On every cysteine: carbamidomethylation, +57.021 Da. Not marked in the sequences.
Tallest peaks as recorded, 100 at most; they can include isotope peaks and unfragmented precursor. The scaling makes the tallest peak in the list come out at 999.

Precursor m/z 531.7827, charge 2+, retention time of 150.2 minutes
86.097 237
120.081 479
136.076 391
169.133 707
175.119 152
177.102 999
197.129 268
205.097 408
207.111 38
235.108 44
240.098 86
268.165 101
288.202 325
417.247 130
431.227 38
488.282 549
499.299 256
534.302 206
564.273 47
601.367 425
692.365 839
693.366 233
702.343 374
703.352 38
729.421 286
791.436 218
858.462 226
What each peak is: y(1) (175.12) | y(2) (288.20) | y(3) (417.25) | y(4) (488.28) | y(5) (601.37) | y(6) (729.42) | y(7) (858.46) | b(2) (205.10) | a(2) (177.10) | imm. L/I (86.10) | imm. F (120.08)
Suggested sequence: GFEQLAELR
P(correct): 99%
PTMs: none; Precursor error: +0.3 ppm; Matched intensity: 52%; Backbone bonds with an ion: 7 of 8; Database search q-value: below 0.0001; From protein: ProQ/FinO domain-containing protein (PP_2182, Q88KV7); Organism: Pseudomonas putida

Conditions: The biological material was derived from Pseudomonas putida KT2440. Recorded for this sample: strain: PaW85 (KT2440 isogenic); material: whole cells; genotype: wild type; medium: M9 glucose + casamino acids; time: mid-log phase. enzyme=trypsin. Instrument | LTQ Orbitrap XL.